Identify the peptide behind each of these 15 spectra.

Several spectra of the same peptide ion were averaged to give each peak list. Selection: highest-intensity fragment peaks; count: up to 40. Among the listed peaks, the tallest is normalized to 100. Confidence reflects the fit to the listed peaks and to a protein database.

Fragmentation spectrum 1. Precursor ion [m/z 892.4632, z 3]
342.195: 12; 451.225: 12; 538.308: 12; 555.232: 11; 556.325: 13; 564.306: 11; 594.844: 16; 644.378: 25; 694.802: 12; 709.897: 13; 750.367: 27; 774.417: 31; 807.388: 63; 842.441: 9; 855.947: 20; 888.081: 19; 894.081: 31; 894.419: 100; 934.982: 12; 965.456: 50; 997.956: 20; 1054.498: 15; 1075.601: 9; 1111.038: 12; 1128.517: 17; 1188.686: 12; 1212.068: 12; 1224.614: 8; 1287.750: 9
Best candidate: EVILTPTHLAIVMEYASGGELFER (secure)
Calculated mass: 2674.3676 Da
Fragment ions:
- y3, 451.225
- y4, 564.306
- y6, 750.367
- y7, 807.388
- y8, 894.419
- y9, 965.456
- y10, 1128.517
- y12 2+, 694.802
- y20 2+, 1111.038
- b3, 342.195
- b5, 556.325
- b10, 1075.601
- b10 2+, 538.308
- b11, 1188.686
- b11 2+, 594.844
- b12, 1287.750
- b12 2+, 644.378
- b13 2+, 709.897
- b14 2+, 774.417
- b15 2+, 855.947
- b17 2+, 934.982

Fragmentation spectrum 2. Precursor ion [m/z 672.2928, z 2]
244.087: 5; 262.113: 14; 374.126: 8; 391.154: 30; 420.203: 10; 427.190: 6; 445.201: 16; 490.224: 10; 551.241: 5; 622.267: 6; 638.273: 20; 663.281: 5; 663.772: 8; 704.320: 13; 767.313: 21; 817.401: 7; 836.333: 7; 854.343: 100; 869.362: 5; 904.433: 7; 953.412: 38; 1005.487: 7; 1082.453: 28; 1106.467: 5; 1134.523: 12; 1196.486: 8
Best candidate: FNEVSESMSADK (secure)
Calculated mass: 1342.5711 Da
Fragment ions:
- y4, 420.203
- y5, 551.241
- y6, 638.273
- y7, 767.313
- y8, 854.343
- y9, 953.412
- y11, 1196.486
- b2, 262.113
- b3, 391.154
- b4, 490.224
- y8-H2O, 836.333
- b3-NH3, 374.126
- precursor-H2O 2+, 663.281
- precursor-NH3 2+, 663.772
- internal NE, 244.087

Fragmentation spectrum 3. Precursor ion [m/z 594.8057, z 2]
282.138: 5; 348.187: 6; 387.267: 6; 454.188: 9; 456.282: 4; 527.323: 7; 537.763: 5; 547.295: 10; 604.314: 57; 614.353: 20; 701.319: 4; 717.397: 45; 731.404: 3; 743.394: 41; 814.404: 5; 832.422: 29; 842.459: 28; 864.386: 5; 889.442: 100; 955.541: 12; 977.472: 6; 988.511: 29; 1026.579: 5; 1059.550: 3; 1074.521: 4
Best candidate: EAVGDLGC(cam)LVR (secure)
Calculated mass: 1187.5969 Da
Fragment ions:
- y3, 387.267
- y4, 547.295
- y5, 604.314
- y6, 717.397
- y7, 832.422
- y8, 889.442
- y9, 988.511
- y10, 1059.550
- b3-H2O, 282.138
- b5-H2O, 454.188

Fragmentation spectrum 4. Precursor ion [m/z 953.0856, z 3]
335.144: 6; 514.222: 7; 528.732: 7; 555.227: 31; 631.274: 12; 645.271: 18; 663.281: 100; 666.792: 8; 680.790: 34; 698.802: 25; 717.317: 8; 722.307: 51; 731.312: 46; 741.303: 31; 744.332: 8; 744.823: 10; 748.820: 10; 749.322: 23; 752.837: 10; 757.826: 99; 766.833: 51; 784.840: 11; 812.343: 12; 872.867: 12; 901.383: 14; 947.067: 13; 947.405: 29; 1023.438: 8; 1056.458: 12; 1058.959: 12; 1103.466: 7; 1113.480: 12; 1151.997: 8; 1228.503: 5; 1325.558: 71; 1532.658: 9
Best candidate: FGQTSHETTGGWATAPDGPFAWGYC(cam)R (probable)
Calculated mass: 2856.2351 Da
Fragment ions:
- y2, 335.144
- y4, 555.227
- y5, 741.303
- y6, 812.343
- y8, 1056.458
- y8 2+, 528.732
- y9, 1113.480
- y10, 1228.503
- y11, 1325.558
- y11 2+, 663.281
- y12 2+, 698.802
- y13 2+, 749.322
- y14 2+, 784.840
- b11, 1103.466
- b12 2+, 645.271
- b13 2+, 680.790
- b14 2+, 731.312
- b15, 1532.658
- b15 2+, 766.833
- b17 2+, 872.867
- b18 2+, 901.383
- b20 2+, 1023.438
- b21 2+, 1058.959
- b22 2+, 1151.997
- b14-H2O 2+, 722.307
- b15-H2O 2+, 757.826
- precursor-H2O 3+, 947.067
- precursor-NH3 3+, 947.405
- internal PDGPF, 514.222

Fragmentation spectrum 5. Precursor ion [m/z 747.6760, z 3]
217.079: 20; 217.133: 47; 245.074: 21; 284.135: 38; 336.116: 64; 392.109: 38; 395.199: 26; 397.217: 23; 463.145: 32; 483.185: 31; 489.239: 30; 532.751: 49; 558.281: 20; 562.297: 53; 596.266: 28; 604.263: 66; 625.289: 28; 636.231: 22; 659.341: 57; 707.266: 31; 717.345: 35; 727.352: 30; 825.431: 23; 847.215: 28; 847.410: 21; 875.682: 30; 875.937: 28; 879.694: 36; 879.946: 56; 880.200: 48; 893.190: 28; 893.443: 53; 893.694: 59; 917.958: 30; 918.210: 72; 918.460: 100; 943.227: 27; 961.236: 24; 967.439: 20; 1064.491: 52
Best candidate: GDYFLVGYDFPSYIDAQDR (probable)
Calculated mass: 2240.0062 Da
Fragment ions:
- y4, 489.239
- y5, 604.263
- y6, 717.345
- y8, 967.439
- y9, 1064.491
- y9 2+, 532.751
- b3, 336.116
- b4, 483.185
- b5, 596.266

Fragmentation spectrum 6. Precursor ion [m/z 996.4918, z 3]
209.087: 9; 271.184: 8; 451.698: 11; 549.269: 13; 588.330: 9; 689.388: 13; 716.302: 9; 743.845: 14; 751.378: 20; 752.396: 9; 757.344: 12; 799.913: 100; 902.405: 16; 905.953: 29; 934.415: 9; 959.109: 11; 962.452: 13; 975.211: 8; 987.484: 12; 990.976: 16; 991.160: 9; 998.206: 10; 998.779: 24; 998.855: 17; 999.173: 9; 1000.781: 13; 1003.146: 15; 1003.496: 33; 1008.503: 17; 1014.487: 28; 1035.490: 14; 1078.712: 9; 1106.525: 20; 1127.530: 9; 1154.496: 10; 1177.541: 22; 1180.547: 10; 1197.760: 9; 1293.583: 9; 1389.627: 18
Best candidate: EFHETISGLYPDPPPWIMTSSVTGLGR (probable)
Calculated mass: 2986.4535 Da
Fragment ions:
- y7, 689.388
- y10, 1008.503
- y15 2+, 799.913
- y17 2+, 905.953
- y18 2+, 987.484
- b6, 757.344
- b9, 1014.487
- b10, 1177.541
- b12, 1389.627
- b13 2+, 743.845

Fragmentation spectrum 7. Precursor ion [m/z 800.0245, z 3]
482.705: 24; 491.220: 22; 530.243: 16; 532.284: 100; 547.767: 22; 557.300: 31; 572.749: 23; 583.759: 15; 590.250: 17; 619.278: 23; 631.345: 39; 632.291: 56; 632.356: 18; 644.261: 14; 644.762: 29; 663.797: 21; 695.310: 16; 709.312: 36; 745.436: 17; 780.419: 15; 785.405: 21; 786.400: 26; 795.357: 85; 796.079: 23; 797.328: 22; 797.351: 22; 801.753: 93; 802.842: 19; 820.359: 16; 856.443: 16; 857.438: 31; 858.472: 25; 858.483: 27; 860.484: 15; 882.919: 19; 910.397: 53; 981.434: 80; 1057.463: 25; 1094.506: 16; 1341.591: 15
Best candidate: EHTPMSNLFSC(cam)LWYNEVDR (probable)
Calculated mass: 2397.0518 Da
Fragment ions:
- y5, 632.291
- y6, 795.357
- y7, 981.434
- y7 2+, 491.220
- y8, 1094.506
- y8 2+, 547.767
- y10, 1341.591
- b7, 797.328
- b8, 910.397
- b9, 1057.463
- b10 2+, 572.749
- b12 2+, 709.312
- y7-NH3 2+, 482.705
- y9-NH3 2+, 619.278
- b11-NH3 2+, 644.261

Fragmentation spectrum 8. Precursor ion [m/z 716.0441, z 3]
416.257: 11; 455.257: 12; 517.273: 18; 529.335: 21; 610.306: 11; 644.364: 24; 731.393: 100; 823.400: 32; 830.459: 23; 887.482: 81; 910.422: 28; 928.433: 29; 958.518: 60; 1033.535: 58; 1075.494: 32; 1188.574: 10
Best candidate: FPPLPDSSSFLAGVSDLQLR (secure)
Calculated mass: 2145.1106 Da
Fragment ions:
- y3, 416.257
- y4, 529.335
- y5, 644.364
- y6, 731.393
- y7, 830.459
- y8, 887.482
- y9, 958.518
- b4, 455.257
- b9, 928.433
- b10, 1075.494
- b11, 1188.574
- b9-H2O, 910.422

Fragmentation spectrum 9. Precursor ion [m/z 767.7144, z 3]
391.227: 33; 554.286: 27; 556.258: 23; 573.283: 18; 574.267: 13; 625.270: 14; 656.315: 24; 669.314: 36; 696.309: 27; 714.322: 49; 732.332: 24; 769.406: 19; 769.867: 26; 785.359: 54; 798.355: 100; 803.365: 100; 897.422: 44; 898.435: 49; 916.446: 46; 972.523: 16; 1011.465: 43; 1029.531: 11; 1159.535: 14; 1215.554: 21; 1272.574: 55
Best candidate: ELTETSAALLGGFNVEDYFPK (secure)
Calculated mass: 2300.1212 Da
Fragment ions:
- y3, 391.227
- y4, 554.286
- y5, 669.314
- y6, 798.355
- y7, 897.422
- y8, 1011.465
- y10, 1215.554
- y11, 1272.574
- b5, 574.267
- b7, 732.332
- b8, 803.365
- b9, 916.446
- b10, 1029.531
- b5-H2O, 556.258
- b7-H2O, 714.322
- b8-H2O, 785.359
- b9-H2O, 898.435

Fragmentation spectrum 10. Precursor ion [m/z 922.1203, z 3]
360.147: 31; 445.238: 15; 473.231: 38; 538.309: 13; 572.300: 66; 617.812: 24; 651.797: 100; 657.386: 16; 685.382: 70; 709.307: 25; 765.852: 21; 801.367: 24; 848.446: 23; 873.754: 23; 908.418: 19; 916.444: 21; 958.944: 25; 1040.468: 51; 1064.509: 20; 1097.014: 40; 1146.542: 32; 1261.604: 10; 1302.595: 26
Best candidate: FPDIVIYTDVALDPYSSDGHDGIVR (probable)
Calculated mass: 2763.3392 Da
Fragment ions:
- y12, 1302.595
- y12 2+, 651.797
- y13 2+, 709.307
- y14 2+, 765.852
- y15 2+, 801.367
- y17 2+, 908.418
- y18 2+, 958.944
- y19 2+, 1040.468
- y20 2+, 1097.014
- y21 2+, 1146.542
- b3, 360.147
- b4, 473.231
- b5, 572.300
- b6, 685.382
- b7, 848.446
- b9, 1064.509
- a4, 445.238
- a6, 657.386
- precursor-NH3 3+, 916.444
- internal PDIVI, 538.309

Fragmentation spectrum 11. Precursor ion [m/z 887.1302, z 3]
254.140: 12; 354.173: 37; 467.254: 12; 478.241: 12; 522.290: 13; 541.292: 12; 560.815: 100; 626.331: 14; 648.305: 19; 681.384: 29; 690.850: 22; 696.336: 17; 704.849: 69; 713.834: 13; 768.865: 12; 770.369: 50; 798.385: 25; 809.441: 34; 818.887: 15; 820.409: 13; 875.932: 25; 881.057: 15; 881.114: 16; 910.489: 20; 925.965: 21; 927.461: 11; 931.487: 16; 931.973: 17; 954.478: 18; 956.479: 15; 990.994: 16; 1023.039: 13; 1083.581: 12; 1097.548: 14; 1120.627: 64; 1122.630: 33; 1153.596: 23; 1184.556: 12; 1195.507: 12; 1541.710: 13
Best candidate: GEEQQLLRPDELMPLTQTLITPH (secure)
Calculated mass: 2658.3687 Da
Fragment ions:
- y3, 354.173
- y4, 467.254
- y6, 681.384
- y7, 809.441
- y8, 910.489
- y10, 1120.627
- y10 2+, 560.815
- y11 2+, 626.331
- y16 2+, 931.487
- b7, 798.385
- b8, 954.478
- b11 2+, 648.305
- b12 2+, 704.849
- b13 2+, 770.369
- b14 2+, 818.887
- b16 2+, 925.965
- b20 2+, 1153.596
- b12-NH3 2+, 696.336
- precursor-H2O 3+, 881.114
- internal PLTQT, 541.292
- y16 2+ M+1, 931.973

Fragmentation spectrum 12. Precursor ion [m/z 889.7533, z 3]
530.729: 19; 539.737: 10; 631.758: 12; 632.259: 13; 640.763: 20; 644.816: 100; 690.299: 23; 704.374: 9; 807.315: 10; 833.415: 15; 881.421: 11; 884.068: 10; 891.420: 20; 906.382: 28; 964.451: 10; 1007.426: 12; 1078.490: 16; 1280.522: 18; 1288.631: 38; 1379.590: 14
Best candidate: FEGSSGQNVTASDVPLNMEDLVTEK (probable)
Calculated mass: 2666.2381 Da
Fragment ions:
- y6, 704.374
- y7, 833.415
- y8, 964.451
- y11, 1288.631
- y11 2+, 644.816
- y16 2+, 881.421
- b8, 807.315
- b9, 906.382
- b10, 1007.426
- b13, 1280.522
- b14, 1379.590
- precursor-NH3 3+, 884.068

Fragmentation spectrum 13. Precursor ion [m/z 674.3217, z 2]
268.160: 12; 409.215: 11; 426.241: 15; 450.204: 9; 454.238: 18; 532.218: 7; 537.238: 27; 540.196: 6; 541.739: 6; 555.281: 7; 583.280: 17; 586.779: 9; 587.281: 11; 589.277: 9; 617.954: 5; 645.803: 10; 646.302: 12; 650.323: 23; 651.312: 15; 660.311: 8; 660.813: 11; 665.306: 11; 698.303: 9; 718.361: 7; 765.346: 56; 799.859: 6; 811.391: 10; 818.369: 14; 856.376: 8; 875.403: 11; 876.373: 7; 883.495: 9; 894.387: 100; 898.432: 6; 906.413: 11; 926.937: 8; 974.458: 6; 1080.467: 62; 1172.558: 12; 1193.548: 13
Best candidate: GPLWEDISSGMR (secure)
Calculated mass: 1346.6289 Da
Fragment ions:
- y4, 450.204
- y5, 537.238
- y6, 650.323
- y7, 765.346
- y8, 894.387
- y9, 1080.467
- y10, 1193.548
- y11 2+, 645.803
- b3, 268.160
- b4, 454.238
- b5, 583.280
- b6, 698.303
- b7, 811.391
- b8, 898.432
- y8-H2O, 876.373
- y9-NH3 2+, 532.218
- a4, 426.241
- a5, 555.281
- precursor-H2O 2+, 665.306
- y11 2+ M+1, 646.302

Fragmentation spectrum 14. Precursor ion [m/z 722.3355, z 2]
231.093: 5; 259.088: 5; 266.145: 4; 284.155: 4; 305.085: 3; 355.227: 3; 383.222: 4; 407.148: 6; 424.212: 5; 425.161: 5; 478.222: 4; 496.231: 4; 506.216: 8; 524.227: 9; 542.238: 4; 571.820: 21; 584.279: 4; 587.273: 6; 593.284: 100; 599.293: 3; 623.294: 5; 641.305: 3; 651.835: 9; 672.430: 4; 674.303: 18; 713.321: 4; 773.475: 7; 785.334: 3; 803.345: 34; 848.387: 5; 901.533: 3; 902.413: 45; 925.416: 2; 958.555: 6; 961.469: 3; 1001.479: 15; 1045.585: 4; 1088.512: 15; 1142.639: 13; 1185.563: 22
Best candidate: EEPSVVESYYNK (secure)
Calculated mass: 1442.6565 Da
Fragment ions:
- y3, 424.212
- y4, 587.273
- y5, 674.303
- y6, 803.345
- y7, 902.413
- y8, 1001.479
- y9, 1088.512
- y10, 1185.563
- y10 2+, 593.284
- b2, 259.088
- b5, 542.238
- b6, 641.305
- y6-H2O, 785.334
- y10-H2O 2+, 584.279
- b4-H2O, 425.161
- b5-H2O, 524.227
- b6-H2O, 623.294
- a2, 231.093
- precursor-H2O 2+, 713.321
- internal PSV-H2O, 266.145
- internal PSV, 284.155
- internal PSVV, 383.222
- internal PSVVES, 599.293

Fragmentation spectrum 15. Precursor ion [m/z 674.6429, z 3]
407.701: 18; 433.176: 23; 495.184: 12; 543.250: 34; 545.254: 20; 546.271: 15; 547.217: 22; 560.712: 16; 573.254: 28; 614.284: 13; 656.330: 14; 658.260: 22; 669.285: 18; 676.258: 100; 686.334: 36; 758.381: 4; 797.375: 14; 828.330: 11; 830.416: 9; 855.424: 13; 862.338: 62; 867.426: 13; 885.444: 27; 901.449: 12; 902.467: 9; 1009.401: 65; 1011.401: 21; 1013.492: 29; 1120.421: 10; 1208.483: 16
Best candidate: GTIDWLQAQFWENNHY (secure)
Calculated mass: 2020.9068 Da
Fragment ions:
- y3, 433.176
- y4, 547.217
- y5, 676.258
- y6, 862.338
- y7, 1009.401
- y9, 1208.483
- b5, 573.254
- b6, 686.334
- b8, 885.444
- b9, 1013.492
- y5-H2O, 658.260
- y8-NH3, 1120.421
- y8-NH3 2+, 560.712
- b7-NH3, 797.375
- b8-H2O, 867.426
- internal ENNH, 495.184
- internal DWLQ, 543.250

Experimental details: The sample under study is from Zea mays. Peptides were fragmented with CID.